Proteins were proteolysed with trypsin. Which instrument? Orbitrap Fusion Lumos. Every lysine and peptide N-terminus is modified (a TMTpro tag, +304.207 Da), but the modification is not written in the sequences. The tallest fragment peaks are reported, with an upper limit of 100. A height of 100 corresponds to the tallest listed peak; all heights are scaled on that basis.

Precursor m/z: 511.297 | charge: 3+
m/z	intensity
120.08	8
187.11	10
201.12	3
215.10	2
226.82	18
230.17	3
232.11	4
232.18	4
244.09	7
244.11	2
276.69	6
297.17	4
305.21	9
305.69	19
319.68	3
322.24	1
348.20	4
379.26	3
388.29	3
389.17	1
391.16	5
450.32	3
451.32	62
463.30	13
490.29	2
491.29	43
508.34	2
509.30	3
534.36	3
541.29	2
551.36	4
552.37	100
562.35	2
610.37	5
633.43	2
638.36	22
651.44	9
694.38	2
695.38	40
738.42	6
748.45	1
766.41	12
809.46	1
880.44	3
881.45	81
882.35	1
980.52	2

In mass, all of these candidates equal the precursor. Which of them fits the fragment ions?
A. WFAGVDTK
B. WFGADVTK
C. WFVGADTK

B, WFGADVTK. b and y ions matched in the spectrum: 7 for A, 9 for B and 7 for C.

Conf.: 0.99
Peaks accounted for:
120.08 imm. F
187.11 internal DV-CO
201.12 internal VT
215.10 internal DV
244.09 internal GAD
276.69 y2++
305.21 tag ion
391.16 internal FGAD
451.32 y1
463.30 a1
491.29 b1
534.36 y2-H2O
552.37 y2
610.37 a2
633.43 y3-H2O
638.36 b2
651.44 y3
695.38 b3
748.45 y4-H2O
881.45 b5
980.52 b6